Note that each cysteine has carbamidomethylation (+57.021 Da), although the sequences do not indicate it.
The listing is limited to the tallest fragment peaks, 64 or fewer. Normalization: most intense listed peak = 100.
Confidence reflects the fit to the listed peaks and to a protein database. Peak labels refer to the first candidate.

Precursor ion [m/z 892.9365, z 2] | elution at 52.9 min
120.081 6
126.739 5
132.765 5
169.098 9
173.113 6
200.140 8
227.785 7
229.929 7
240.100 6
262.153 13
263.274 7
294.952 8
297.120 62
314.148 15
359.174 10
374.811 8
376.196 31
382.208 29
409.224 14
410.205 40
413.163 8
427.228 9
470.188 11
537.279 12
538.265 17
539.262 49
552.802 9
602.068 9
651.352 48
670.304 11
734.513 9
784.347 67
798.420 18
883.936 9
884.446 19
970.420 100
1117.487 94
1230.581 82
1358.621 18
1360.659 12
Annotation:
262.153 → y2 +SR
376.196 → y3 +N
539.262 → y4 +Y
670.304 → y5 +M
784.347 → y6 +N
970.420 → y7 +W
1117.487 → y8 +F
1230.581 → y9 +L
1358.621 → y10 +Q
314.148 → b3 +QAN
427.228 → b4 +L
359.174 → y3-NH3
297.120 → b3-NH3
409.224 → b4-H2O
410.205 → b4-NH3
537.279 → b5-H2O
538.265 → b5-NH3
651.352 → b6-NH3
798.420 → b7-NH3
883.936 → p-H2O^2
120.081 → F immonium
884.446 → p-H2O^2 M+1
Plausible peptides:
  QANLQLFWNMYNSR (confidence 0.99)
PTMs: none
Formula: C80H117N23O22S
Monoisotopic mass: 1783.8464 Da
Precursor error: +6.7 ppm
Intensity explained: 82%
Bond coverage: 10 of 13
Order not fixed by the main ion series: Q1-N3, S13-R14

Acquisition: Species of origin: Homo sapiens. Fragmentation was carried out by HCD.